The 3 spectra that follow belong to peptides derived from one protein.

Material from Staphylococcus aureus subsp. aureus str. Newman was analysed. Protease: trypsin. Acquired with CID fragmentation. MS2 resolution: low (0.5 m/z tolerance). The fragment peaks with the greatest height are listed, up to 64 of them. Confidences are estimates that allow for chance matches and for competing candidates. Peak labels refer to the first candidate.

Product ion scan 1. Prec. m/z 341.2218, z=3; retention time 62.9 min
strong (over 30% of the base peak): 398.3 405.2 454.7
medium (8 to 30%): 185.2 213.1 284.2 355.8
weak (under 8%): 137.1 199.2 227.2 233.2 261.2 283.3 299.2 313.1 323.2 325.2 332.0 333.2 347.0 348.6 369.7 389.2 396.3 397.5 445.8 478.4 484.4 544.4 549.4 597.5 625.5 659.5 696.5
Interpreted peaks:
y7++ 454.7
y6++ 398.3
y2+ 284.2
y1+ 185.2
b5+ 625.5
y5+ 659.5
b2+ 227.2
y4+ 544.4
Leading candidate: ILK[Label:13C(6)15N(2)]DFIVR[Label:13C(6)15N(4)]
Certainty: firm, 99%

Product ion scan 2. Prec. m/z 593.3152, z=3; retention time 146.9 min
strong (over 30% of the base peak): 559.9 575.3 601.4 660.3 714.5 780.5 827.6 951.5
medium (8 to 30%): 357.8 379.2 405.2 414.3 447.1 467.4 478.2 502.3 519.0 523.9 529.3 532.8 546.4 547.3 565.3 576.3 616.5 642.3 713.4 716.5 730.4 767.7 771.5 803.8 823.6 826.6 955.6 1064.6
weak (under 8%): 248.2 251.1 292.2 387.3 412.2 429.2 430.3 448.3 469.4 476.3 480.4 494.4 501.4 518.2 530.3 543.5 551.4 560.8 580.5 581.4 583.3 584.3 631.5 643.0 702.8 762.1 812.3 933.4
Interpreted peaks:
y6+ 714.5
y5+ 601.4
y7+ 827.6
b8+ 951.5
b6+ 660.3
y9++ 559.9
y13++ 780.5
y4+ 502.3
b5+ 547.3
b9++ 532.8
b9+ 1064.6
b5-H2O+ 529.3
b6-H2O+ 642.3
b9-H2O++ 523.9
y7++ 414.3
y10++ 616.5
y13-H2O++ 771.5
y12++ 716.5
y8+ 955.6
b7+ 823.6
y8++ 478.2
y6++ 357.8
b8-H2O++ 467.4
b8++ 476.3
b10-H2O++ 580.5
y3+ 387.3
b7++ 412.2
y8-H2O++ 469.4
y5-H2O+ 583.3
b13++ 762.1
b4-H2O+ 430.3
Leading candidate: SMQTVLYQILVDMTK[Label:13C(6)15N(2)]
Certainty: firm, 99%

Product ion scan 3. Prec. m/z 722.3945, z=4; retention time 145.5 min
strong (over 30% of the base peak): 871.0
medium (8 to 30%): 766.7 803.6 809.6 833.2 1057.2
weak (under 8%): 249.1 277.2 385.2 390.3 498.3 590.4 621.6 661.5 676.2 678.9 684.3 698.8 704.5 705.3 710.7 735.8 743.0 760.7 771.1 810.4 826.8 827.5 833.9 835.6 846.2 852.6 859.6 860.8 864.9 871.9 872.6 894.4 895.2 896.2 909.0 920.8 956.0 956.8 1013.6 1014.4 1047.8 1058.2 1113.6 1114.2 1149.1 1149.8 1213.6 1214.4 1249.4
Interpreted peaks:
y15++ or y24+++ 871.0
y23+++ 833.2
y19++ 1057.2
y22+++ 809.6
y22-H2O+++ 803.6
y21+++ 766.7
y20++ 1113.6
y21++ 1149.1
y16++ 920.8
y19+++ 705.3
y18++ 1013.6
a2+ 249.1
y14++ 835.6
y22++ 1213.6
y20+++ 743.0
b2+ 277.2
y13++ 771.1
y17++ 956.0
y23++ 1249.4
y18+++ 676.2
Leading candidate: YIIAEALSDAVAEALDWDK[Label:13C(6)15N(2)]ASIK[Label:13C(6)15N(2)]LEK[Label:13C(6)15N(2)]
Certainty: firm, 99%

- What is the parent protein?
  Isoleucine--tRNA ligase (ileS, A6QG93).

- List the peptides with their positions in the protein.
  ILKDFIVR (72-79), YIIAEALSDAVAEALDWDKASIKLEK (261-286), SMQTVLYQILVDMTK (740-754).

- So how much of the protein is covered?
  49 of its 917 residues (5%).